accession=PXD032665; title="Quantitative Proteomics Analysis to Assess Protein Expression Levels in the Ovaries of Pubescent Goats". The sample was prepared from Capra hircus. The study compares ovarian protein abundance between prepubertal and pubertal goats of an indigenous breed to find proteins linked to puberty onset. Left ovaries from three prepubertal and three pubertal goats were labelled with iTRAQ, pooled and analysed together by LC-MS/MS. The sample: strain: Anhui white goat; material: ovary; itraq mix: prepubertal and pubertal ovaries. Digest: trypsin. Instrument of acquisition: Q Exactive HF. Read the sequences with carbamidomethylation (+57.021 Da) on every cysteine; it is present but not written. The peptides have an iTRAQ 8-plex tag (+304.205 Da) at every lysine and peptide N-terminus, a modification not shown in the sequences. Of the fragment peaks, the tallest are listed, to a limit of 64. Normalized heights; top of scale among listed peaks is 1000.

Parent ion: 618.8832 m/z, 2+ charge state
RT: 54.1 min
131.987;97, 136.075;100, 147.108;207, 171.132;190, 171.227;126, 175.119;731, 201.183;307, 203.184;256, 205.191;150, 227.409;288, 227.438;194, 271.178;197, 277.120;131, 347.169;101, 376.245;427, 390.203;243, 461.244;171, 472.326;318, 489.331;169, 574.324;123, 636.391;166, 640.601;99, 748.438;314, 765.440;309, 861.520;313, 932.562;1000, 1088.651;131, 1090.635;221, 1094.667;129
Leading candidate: ALFEIALR (95%)
PTMs: only the fixed ones
Elemental formula: C51[13C]7H97N14[15N]O14
Calculated mass: 1235.7545 Da
Precursor mass error: -2.1 ppm
Share of listed intensity explained: 46%
Bond coverage: 5 of 7
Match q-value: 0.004
Residues the ladder does not order: I5-L7
Fragment assignments:
175.12 → y1
376.25 → b1
472.33 → y4
748.44 → y6
861.52 → y7
765.44 → b4
390.20 → int LFE
271.18 → y2-17
489.33 → b2
636.39 → b3
277.12 → int FE